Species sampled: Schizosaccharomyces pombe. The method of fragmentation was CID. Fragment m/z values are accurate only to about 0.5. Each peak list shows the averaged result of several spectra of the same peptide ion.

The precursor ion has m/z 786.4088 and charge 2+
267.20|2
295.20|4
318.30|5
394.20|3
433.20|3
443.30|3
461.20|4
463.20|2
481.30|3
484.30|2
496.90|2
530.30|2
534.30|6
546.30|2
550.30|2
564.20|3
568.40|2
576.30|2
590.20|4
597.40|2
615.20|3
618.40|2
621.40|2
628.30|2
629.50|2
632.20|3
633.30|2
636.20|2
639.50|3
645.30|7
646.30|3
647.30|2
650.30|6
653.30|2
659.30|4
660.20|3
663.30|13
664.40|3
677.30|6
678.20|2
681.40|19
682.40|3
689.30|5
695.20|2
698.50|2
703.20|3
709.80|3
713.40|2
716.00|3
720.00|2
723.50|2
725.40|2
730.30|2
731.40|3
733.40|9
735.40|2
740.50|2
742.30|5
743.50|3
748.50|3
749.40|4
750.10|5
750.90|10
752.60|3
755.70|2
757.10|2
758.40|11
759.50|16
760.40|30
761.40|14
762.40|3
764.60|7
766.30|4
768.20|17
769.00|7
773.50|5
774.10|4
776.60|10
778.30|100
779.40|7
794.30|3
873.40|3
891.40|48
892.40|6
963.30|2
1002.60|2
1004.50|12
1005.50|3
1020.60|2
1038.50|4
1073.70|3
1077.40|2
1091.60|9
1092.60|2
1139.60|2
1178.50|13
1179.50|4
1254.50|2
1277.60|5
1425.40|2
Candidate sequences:
- FFVSSLIPFTDGNK | 0.99
Formula: C75H110N16O21
Calculated monoisotopic mass: 1570.8031 Da
Bonds covered: 9 of 13
From protein: Large ribosomal subunit protein uL5m (mrpl7, O14337)
Organism: Schizosaccharomyces pombe
Order not fixed by the main ion series: P8-F9, G12-K14
Ion assignments: 778.30 y7, 891.40 y8, 760.40 y7-H2O, 681.40 b6 or y6, 761.40 y7-H2O 13C, 663.30 b6-H2O or y6-H2O, 1178.50 y11, 1004.50 y9, 1091.60 y10, 779.40 y7 13C, 534.30 y5, 892.40 y8 13C, 318.30 y3, 1277.60 y12, 1038.50 b9, 1179.50 y11 13C, 295.20 b2, 433.20 y4, 794.30 b7, 1005.50 y9 13C, 394.20 b3, 481.30 b4, 267.20 a2, 1092.60 y10 13C, 568.40 b5, 1254.50 b11, 550.30 b5-H2O, 1139.60 b10, 463.20 b4-H2O